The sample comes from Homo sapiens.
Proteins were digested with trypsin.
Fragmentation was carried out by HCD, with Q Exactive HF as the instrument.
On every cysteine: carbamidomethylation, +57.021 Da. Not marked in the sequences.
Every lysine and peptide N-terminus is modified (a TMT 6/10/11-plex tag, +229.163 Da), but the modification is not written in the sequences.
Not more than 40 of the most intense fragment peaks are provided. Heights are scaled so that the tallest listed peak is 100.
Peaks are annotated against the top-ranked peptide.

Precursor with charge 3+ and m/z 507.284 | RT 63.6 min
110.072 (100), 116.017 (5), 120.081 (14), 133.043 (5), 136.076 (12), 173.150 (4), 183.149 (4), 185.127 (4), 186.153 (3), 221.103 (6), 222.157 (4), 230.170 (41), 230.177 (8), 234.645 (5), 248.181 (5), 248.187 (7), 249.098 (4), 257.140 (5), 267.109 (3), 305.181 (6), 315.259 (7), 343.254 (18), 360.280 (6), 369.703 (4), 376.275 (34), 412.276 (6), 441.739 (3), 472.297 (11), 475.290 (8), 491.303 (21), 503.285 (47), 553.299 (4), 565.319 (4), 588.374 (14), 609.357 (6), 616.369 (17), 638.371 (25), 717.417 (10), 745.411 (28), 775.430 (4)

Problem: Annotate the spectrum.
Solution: 110.07 immonium H, 503.29 b2, 230.17 whole tag, 376.28 y1, 745.41 b4, 638.37 y3, 491.30 y2, 343.25 b1, 616.37 b3, 588.37 a3, 120.08 immonium F, 717.42 a4, 475.29 a2, 315.26 a1, 133.04 immonium C(cam), 249.10 int(EH-H2O), 775.43 y4, 267.11 int(EH), 441.74 b5^2+

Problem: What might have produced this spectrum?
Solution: LCIEHFDK 99%

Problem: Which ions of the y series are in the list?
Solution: y1, y2, y3 and y4.

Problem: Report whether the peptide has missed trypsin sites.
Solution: There are none.

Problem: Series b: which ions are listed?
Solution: b1, b2, b3, b4 and b5.

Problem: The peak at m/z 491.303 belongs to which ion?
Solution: m/z 491.303, ion y2, the last 2 residues (DK), charge 1+.